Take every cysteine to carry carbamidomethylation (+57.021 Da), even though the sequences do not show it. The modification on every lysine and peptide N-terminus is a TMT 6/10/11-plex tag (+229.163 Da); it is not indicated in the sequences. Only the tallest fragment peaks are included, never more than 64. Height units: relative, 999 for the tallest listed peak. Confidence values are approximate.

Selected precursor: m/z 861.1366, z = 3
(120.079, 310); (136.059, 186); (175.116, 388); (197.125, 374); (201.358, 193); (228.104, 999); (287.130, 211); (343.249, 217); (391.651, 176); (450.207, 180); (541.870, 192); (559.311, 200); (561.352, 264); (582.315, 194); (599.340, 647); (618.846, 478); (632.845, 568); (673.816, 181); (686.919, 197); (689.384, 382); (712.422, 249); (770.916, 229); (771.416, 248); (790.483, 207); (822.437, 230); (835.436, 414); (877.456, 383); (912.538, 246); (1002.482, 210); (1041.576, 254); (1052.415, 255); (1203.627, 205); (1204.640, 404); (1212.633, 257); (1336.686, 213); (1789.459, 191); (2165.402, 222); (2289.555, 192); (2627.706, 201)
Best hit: AFIRQNASFLYETVLPVVER
Confidence in the match: 90%
Elemental formula: C117[13C]4H190N29[15N]O32; Matched intensity: 49%; Backbone bonds with an ion: 9 of 19; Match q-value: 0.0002; From protein: Exocyst complex component 8 (Exoc8, Q6PGF7); Position in protein: 663-682; Species: Mus musculus; Precursor neutral mass: 2580.388 Da; Residues the ladder does not order: A1-I3, R4-S8, T13-V14, P16-E19
Peak assignments:
  175.116 y1
  599.340 y5
  712.422 y6
  912.538 y8
  1041.576 y9
  1204.640 y10
  561.352 b3
  559.311 b8++
  632.845 b9++
  689.384 b10++
  770.916 b11++
  835.436 b12++
  287.130 y2-NH3
  582.315 y5-NH3
  197.125 int. PV
  120.079 immonium F
  771.416 b11++ isotope

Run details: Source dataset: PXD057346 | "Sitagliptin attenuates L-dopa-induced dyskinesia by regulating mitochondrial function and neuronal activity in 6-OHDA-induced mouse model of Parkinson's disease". This one is from Mus musculus. Sample conditions: run type: fraction series; material: striatum; mixed conditions: vehicle + L-dopa and sitagliptin + L-dopa; fraction: fraction 03. Proteins were digested with trypsin. The spectra come from Orbitrap Exploris 240, and fragmentation was by HCD.